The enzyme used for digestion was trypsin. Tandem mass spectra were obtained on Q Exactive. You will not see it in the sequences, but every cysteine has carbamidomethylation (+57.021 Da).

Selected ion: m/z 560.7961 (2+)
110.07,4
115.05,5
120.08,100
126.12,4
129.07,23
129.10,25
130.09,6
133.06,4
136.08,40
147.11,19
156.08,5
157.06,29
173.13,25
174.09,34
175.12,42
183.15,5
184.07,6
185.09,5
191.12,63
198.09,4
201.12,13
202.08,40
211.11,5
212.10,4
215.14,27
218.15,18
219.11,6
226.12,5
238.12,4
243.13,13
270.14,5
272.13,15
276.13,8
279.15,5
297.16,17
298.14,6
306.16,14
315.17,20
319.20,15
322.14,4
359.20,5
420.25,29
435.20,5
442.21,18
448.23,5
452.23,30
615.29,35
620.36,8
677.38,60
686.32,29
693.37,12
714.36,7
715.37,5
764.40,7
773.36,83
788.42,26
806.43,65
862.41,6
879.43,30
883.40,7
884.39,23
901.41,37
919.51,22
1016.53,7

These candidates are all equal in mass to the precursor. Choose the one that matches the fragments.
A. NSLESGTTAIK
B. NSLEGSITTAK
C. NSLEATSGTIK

The answer is B, NSLEGSITTAK.

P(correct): 0.99
Peak assignments:
| m/z | ion |
|---|---|
| 147.11 | y1 |
| 218.15 | y2 |
| 319.20 | y3 |
| 420.25 | y4 |
| 620.36 | y6 |
| 677.38 | y7 |
| 806.43 | y8 |
| 919.51 | y9 |
| 202.08 | b2 |
| 315.17 | b3 |
| 129.10 | y1-H2O |
| 130.09 | y1-NH3 |
| 201.12 | y2-NH3 |
| 788.42 | y8-H2O |
| 184.07 | b2-H2O |
| 297.16 | b3-H2O |
| 298.14 | b3-NH3 |
| 174.09 | a2 |
| 359.20 | internal-GSIT |